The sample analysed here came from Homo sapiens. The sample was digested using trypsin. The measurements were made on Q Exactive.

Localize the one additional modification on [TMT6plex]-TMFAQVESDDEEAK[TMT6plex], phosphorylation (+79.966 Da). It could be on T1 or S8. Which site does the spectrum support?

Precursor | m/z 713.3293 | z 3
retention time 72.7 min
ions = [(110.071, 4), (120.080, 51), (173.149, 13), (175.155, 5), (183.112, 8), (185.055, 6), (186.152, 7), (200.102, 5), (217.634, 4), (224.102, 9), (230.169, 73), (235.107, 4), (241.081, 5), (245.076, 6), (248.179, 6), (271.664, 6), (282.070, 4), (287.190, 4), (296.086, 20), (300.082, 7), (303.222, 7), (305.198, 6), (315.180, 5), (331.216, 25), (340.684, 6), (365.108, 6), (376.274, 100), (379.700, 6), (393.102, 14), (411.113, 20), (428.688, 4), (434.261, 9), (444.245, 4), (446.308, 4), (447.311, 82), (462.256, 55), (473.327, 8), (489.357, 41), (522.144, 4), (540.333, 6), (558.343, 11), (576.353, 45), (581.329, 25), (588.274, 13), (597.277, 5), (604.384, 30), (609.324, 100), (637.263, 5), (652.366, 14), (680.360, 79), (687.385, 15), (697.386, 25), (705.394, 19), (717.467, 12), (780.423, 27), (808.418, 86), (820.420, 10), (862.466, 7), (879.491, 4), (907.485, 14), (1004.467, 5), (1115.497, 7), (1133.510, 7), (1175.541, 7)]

The ions b3 at 609.324, b4 at 680.360 and b5 at 808.418 fit S8 and not T1. The residue carrying it is S8: [TMT6plex]-TMFAQVES[Phospho]DDEEAK[TMT6plex].

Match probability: 99%
Fragment matches: {"120.080": "imm. F", "200.102": "int. AQ", "230.169": "tag ion", "245.076": "int. DE", "303.222": "a1", "331.216": "b1", "376.274": "y1", "434.261": "a2", "444.245": "b2-H2O", "447.311": "y2", "462.256": "b2", "558.343": "y3-H2O", "576.353": "y3", "581.329": "a3", "609.324": "b3", "652.366": "a4", "680.360": "b4", "687.385": "y4-H2O", "705.394": "y4", "780.423": "a5", "808.418": "b5", "820.420": "y5", "879.491": "a6", "907.485": "b6", "1004.467": "y7-H3PO4", "1133.510": "y8-H3PO4"}